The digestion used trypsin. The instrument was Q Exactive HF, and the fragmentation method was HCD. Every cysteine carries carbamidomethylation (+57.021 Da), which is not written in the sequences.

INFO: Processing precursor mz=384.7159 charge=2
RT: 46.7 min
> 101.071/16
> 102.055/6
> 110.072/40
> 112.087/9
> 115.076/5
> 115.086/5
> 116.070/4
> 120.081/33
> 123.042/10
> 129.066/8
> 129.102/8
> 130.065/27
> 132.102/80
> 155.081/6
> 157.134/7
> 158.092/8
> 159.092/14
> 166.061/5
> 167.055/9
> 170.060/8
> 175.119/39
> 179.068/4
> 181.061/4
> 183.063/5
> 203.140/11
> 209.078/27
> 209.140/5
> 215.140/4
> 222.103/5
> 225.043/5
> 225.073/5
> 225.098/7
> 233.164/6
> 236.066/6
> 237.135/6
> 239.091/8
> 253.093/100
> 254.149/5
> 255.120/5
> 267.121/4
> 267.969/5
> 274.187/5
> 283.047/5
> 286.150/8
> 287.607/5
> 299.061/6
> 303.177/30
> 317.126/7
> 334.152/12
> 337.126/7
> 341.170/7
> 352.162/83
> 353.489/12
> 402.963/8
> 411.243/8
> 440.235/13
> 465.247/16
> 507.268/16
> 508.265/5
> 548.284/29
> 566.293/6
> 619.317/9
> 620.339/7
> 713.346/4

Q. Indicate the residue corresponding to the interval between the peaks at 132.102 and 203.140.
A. Peak-to-peak difference 71.038; matches alanine (A), residue mass 71.037.

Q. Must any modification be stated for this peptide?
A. No, nothing to report.

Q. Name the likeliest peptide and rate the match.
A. DHVLTAL
Certainty: 95%
Not ruled out: none

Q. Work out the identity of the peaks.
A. y_1 (132.102); y_2 (203.140); b_2 (253.093); b_3 (352.162); b_4 (465.247); b_5 (566.293); b_3-H2O (334.152); b_5-H2O (548.284); b_6-H2O (619.317); a_2 (225.098); internal HV-CO (209.140); internal LT (215.140); internal HV (237.135); Imm-H (110.072)

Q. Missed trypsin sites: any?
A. Zero.

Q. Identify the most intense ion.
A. The ion observed at m/z 253.093 is b_2. It represents the first 2 residues (DH), charge 1+.